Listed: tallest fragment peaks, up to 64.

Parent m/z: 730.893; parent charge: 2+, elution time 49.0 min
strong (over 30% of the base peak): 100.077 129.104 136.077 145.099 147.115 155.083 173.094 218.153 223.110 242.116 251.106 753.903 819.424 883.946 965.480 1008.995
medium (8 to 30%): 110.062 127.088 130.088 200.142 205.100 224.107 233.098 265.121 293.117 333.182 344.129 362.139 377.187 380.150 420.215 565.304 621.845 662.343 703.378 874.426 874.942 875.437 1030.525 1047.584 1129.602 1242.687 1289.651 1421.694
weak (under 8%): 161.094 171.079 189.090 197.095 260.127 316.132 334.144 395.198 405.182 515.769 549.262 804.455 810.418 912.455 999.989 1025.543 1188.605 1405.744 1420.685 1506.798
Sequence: ADVQGSVEALSGSLK
Assignment confidence: 60%
Alternative assignments: none
Peaks accounted for: 147.12 -> y1 | 129.10 -> y1-H2O | 130.09 -> y1-NH3 | 1047.58 -> y11 | 1030.53 -> y11-NH3 | 515.77 -> y11-NH3^2 | 804.46 -> y8

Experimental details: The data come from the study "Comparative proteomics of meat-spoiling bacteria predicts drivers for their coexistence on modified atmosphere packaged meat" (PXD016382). Experimental condition: material: bacterial cells; medium: meat simulation medium; time: exponential growth phase. The peptides result from digestion with trypsin. MS/MS on Q Exactive HF-X, fragmentation by HCD.